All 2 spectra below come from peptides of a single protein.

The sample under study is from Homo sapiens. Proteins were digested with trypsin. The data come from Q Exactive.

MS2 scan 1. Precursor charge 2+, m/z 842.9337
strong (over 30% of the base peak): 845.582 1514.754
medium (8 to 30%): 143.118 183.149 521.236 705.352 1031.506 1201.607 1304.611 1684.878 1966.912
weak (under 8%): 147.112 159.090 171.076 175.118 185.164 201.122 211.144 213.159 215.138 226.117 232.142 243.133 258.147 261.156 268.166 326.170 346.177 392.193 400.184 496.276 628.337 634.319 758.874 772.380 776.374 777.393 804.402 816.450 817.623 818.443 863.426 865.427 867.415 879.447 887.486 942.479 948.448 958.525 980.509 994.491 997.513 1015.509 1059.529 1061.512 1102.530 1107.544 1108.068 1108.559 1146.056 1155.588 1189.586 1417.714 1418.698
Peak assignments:
1514.754	y13
143.118	a1
1304.611	y11
705.352	y6
521.236	y4
261.156	y2
1417.714	y12
634.319	y5
392.193	y3
867.415	b7
980.509	b8
818.443	y7
147.112	y1
1189.586	y10
496.276	b4
268.166	b2
326.170	PID internal
Match: (+57.02)-LPIDENQLALEMNK
Certainty: strong

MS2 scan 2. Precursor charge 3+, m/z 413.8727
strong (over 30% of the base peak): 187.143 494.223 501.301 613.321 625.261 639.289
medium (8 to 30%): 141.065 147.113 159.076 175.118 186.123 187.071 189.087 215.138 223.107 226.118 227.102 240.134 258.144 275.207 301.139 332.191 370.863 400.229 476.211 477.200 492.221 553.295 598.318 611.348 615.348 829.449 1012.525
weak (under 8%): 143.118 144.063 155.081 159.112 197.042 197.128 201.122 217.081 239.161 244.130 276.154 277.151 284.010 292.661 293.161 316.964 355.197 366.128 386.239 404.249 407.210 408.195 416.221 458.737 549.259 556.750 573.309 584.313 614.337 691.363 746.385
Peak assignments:
501.301	y4
494.223	b4
625.261	b5
147.113	y1
615.348	y5
275.207	y2
227.102	b2-NH3
598.318	y5-NH3
476.211	b4-H2O
226.118	b2-H2O
477.200	b4-NH3
244.130	b2
355.197	PEK internal
408.195	precursor-NH3^3+
404.249	y3
746.385	y6
366.128	N(+0.98)SY internal
386.239	y3-H2O
Match: KN(+0.98)SYMNPEKK
Certainty: very strong

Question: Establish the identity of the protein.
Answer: Neprilysin (MME, P08473).

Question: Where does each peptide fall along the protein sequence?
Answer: LPIDENQLALEMNK (262-275), KNSYMNPEKK (737-746).

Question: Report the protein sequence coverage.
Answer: Covered: 24 of 750 residues = 3%.